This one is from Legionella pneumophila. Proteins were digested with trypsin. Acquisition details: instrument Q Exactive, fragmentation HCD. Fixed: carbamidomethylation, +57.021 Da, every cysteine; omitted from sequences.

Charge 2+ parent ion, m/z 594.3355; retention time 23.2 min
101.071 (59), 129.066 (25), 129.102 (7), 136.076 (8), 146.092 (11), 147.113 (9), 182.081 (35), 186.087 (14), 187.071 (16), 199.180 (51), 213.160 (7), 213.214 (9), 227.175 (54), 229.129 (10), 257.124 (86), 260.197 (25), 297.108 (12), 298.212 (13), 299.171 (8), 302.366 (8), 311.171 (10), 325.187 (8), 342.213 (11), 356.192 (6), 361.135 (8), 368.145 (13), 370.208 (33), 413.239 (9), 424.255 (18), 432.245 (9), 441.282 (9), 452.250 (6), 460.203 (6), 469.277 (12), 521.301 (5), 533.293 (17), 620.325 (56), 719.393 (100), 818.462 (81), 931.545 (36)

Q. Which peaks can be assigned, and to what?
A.
ion	m/z
a2	101.071
b2	129.066
y1-H2O	129.102
y1	147.113
internal-GQ	186.087
internal-LV	213.160
a3	229.129
b3	257.124
y2	260.197
internal-GQL	299.171
a4	342.213
internal-STGD	361.135
b4	370.208
y4	432.245
a5	441.282
b5-NH3	452.250
b5	469.277
y10-H2O++	521.301
y5	533.293
y6	620.325
y7	719.393
y8	818.462
y9	931.545

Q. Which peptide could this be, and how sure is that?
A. AGQLVVSTGDLK (confident, 99%)